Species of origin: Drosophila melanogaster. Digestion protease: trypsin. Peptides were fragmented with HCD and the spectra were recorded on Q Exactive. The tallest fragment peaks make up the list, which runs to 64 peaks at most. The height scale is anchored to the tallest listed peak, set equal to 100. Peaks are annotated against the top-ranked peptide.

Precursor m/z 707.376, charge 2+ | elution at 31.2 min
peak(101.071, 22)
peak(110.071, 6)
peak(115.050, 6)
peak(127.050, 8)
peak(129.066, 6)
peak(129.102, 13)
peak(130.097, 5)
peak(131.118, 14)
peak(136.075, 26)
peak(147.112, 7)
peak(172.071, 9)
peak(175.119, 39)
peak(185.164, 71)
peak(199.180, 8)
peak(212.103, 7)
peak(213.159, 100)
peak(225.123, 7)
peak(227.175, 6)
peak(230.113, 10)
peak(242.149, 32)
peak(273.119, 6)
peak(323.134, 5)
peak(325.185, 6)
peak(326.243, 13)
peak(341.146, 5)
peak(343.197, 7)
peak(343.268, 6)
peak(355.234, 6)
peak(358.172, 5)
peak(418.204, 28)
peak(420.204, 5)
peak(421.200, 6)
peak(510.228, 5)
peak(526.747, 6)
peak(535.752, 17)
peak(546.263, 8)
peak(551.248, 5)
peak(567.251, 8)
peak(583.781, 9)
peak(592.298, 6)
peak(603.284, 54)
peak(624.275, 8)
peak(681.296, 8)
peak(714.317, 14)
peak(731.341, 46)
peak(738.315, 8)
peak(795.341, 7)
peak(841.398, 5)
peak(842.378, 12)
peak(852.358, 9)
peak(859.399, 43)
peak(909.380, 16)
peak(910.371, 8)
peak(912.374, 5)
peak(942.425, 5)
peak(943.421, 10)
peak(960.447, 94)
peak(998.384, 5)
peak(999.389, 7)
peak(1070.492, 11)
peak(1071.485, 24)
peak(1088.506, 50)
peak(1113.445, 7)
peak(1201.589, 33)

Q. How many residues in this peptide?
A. Length: 13 residues.

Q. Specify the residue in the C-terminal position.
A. Residue: arginine (R).

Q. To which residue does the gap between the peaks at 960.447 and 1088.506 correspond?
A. The observed gap, 128.059, agrees with the residue mass of glutamine (Q), 128.059.

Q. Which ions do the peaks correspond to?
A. 101.07 Q immonium | 115.05 int(GG) | 175.12 y1 | 185.16 a2 | 199.18 int(LL-CO) | 212.10 int(QT-H2O) | 213.16 b2 | 227.18 int(LL) | 230.11 int(QT) | 242.15 int(LQ) | 325.19 int(LQT-H2O) | 326.24 b3 | 343.20 int(LQT) | 355.23 int(LLQ) | 358.17 int(QTQ) | 418.20 y4 | 421.20 y8-H2O^2 | 535.75 y10-H2O^2 | 546.26 y5 | 592.30 y11-H2O^2 | 603.28 y6 | 714.32 y7-NH3 | 731.34 y7 | 842.38 y8-NH3 | 859.40 y8 | 943.42 y9-NH3 | 960.45 y9 | 1070.49 y10-H2O | 1071.49 y10-NH3 | 1088.51 y10 | 1201.59 y11

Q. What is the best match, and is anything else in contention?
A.
1. VLLQTQQGQGGER | 0.99

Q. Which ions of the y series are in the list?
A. y1, y4, y5, y6, y7, y8, y9, y10 and y11.

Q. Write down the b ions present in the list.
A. b2 and b3.

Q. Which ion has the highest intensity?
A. The annotation at m/z 213.159 is b2, which stands for the first 2 residues (VL), charge 1+.